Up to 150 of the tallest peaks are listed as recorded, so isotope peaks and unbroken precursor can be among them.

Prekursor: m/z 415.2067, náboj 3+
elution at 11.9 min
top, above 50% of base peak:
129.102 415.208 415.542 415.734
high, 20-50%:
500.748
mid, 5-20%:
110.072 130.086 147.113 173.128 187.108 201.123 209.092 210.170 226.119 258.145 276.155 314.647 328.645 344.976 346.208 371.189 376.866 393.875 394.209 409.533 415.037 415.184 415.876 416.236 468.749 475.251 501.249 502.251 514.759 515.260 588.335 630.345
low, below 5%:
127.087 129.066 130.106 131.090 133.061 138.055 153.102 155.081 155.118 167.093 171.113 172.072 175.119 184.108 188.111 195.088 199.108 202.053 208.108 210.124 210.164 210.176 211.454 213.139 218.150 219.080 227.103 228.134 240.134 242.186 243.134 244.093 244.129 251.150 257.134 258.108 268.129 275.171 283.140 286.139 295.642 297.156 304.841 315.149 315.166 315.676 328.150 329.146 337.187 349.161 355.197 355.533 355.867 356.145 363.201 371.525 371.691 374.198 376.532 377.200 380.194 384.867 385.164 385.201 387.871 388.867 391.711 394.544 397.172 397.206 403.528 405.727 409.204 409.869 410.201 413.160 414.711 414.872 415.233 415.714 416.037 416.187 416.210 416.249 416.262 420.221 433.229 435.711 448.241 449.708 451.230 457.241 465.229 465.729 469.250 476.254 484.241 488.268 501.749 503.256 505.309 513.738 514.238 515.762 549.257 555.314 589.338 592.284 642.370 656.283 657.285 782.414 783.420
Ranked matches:
1) DKAM[+15.9949]GHIEAGAK (99%)
Mods: oxidation on M4 | Chemical formula: C51H86N16O18S | Monoisotopic mass: 1242.6027 Da | Mass error: -3.5 ppm | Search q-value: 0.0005 | Source protein: Glyceraldehyde-3-phosphate dehydrogenase 2 (gapB, O34425) | Position in protein: 104-115 | Species: Bacillus subtilis | Measured neutral mass: 1242.598 Da | Order taken from the database: none
Peak assignments: 147.113 [y1] | 218.150 [y2] | 275.171 [y3] | 346.208 [y4] | 475.251 [y5] | 588.335 [y6] | 363.201 [y7++] | 782.414 [y8] | 391.711 [y8++] | 465.229 [y9++] | 500.748 [y10++] | 376.866 [y11+++] | 244.129 [b2] | 315.166 [b3] | 656.283 [b6] | 328.645 [b6++] | 449.708 [b8++] | 513.738 [b10++] | 549.257 [b11++] | 129.102 [y1-H2O] | 130.086 [y1-NH3] | 201.123 [y2-NH3] | 258.145 [y3-NH3] | 457.241 [y5-H2O] | 433.229 [y9-CH4SO++] | 468.749 [y10-CH4SO++] | 226.119 [b2-H2O] | 227.103 [b2-NH3] | 297.156 [b3-H2O] | 592.284 [b6-CH4SO] | 393.875 [parent-CH4SO+++] | 409.204 [parent-H2O+++] | 409.533 [parent-NH3+++] | 415.208 [parent+++] | 258.108 [internal-EAG] | 329.146 [internal-EAGA] | 371.189 [internal-IEAG] | 380.194 [internal-HIE] | 413.160 [internal-AM[+15.9949]GH] | 451.230 [internal-HIEA] | 110.072 [imm. H] | 130.106 [y1-H2O M+1] | 131.090 [y1-NH3 M+1] | 377.200 [y11+++ M+1] | 394.209 [parent-CH4SO+++ M+1] | 394.544 [parent-CH4SO+++ M+2] | 409.869 [parent-NH3+++ M+1] | 410.201 [parent-NH3+++ M+2] | 415.542 [parent+++ M+1] | 415.876 [parent+++ M+2] | 416.210 [parent+++ M+3] | 465.729 [y9++ M+1] | 469.250 [y10-CH4SO++ M+1] | 476.254 [y5 M+1] | 501.249 [y10++ M+1] | 501.749 [y10++ M+2] | 514.238 [b10++ M+1] | 589.338 [y6 M+1] | 657.285 [b6 M+1] | 783.420 [y8 M+1]

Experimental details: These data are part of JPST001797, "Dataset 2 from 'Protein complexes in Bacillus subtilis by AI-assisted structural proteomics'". The sample is from Bacillus subtilis subsp. subtilis str. 168. Whole-cell crosslinking mass spectrometry maps protein-protein interactions in Bacillus subtilis. Cells were crosslinked in suspension with the cleavable crosslinker DSSO, lysed, and this dataset covers the cell debris (insoluble) proteome, digested, enriched and fractionated by strong cation exchange and peptide size exclusion chromatography. Interactions were used to validate AlphaFold-Multimer structural models. Recorded for this sample: strain: 168; material: cell debris (insoluble fraction); treatment: in-cell crosslinking with DSSO; fraction: SCX 14. The protease here was trypsin. Instrument | Q Exactive HF.